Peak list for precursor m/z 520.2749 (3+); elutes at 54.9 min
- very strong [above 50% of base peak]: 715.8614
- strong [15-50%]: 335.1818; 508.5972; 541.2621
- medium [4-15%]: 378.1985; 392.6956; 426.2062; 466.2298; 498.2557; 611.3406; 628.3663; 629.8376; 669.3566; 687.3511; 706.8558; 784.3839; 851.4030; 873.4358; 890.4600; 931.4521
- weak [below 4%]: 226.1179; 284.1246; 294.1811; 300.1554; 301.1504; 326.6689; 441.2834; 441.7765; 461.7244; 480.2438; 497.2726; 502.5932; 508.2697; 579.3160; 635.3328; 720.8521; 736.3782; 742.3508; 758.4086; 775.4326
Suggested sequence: KGDTILFDKYSGSK - 99%
Chemical formula: C70H111N17O23 | Monoisotopic mass: 1557.8039 Da | Share of listed intensity explained: 78% | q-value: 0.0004 | Observed mass: 1557.803 Da
Matched peaks: 284.1246 -> b3-NH3, 301.1504 -> b3, 326.6689 -> y6-NH3 2+, 335.1818 -> y6 2+, 378.1985 -> y4, 392.6956 -> y7 2+, 466.2298 -> y8 2+, 497.2726 -> b5-H2O, 498.2557 -> b5-NH3, 541.2621 -> y5, 579.3160 -> y10 2+, 611.3406 -> b6-NH3, 628.3663 -> b6, 629.8376 -> y11 2+, 669.3566 -> y6, 687.3511 -> y12 2+, 706.8558 -> b13 2+, 715.8614 -> y13 2+, 758.4086 -> b7-NH3, 775.4326 -> b7, 784.3839 -> y7, 873.4358 -> b8-NH3, 890.4600 -> b8, 931.4521 -> y8

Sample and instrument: The enzyme used for digestion was trypsin. Fragmentation: CID; instrument: LTQ Orbitrap Velos.